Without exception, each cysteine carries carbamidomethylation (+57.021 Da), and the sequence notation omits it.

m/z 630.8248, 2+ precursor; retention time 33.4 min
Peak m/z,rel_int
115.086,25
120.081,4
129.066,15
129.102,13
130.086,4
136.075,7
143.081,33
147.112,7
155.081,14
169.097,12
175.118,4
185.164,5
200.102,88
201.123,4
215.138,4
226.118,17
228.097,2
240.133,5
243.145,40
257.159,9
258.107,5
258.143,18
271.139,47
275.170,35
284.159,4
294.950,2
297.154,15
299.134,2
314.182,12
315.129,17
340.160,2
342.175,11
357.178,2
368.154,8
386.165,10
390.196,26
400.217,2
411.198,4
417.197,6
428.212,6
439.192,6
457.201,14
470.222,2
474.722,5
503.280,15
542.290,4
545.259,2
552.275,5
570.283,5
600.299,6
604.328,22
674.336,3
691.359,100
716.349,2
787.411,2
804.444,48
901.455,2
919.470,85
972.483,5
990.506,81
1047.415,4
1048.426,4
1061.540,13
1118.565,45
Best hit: AAGAADISTLDQK (confident, 99%)
Precursor error: -0.6 ppm | Matched intensity: 85% | Backbone bonds with an ion: 11 of 12 | Protein: HAUS augmin-like complex subunit 7 (HAUS7, Q99871) | Species: Homo sapiens
Assignments: 115.086 [a2] | 129.066 [internal AG] | 129.102 [y1-H2O] | 130.086 [y1-NH3] | 143.081 [b2] | 147.112 [y1] | 200.102 [b3] | 201.123 [internal IS] | 215.138 [internal TL] | 243.145 [a4] | 257.159 [y2-H2O] | 258.107 [internal AAD] | 258.143 [y2-NH3] | 271.139 [b4] | 275.170 [y2] | 314.182 [a5] | 315.129 [internal GAAD] | 342.175 [b5] | 357.178 [internal LDQ] | 390.196 [y3] | 417.197 [internal DIST] | 439.192 [b6-H2O] | 457.201 [b6] | 503.280 [y4] | 542.290 [a7] | 552.275 [b7-H2O] | 570.283 [b7] | 604.328 [y5] | 674.336 [y6-NH3] | 691.359 [y6] | 787.411 [y7-NH3] | 804.444 [y7] | 901.455 [y8-H2O] | 919.470 [y8] | 990.506 [y9] | 1061.540 [y10] | 1118.565 [y11]

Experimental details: The analysed material came from Homo sapiens. Note that fragmentation was by HCD.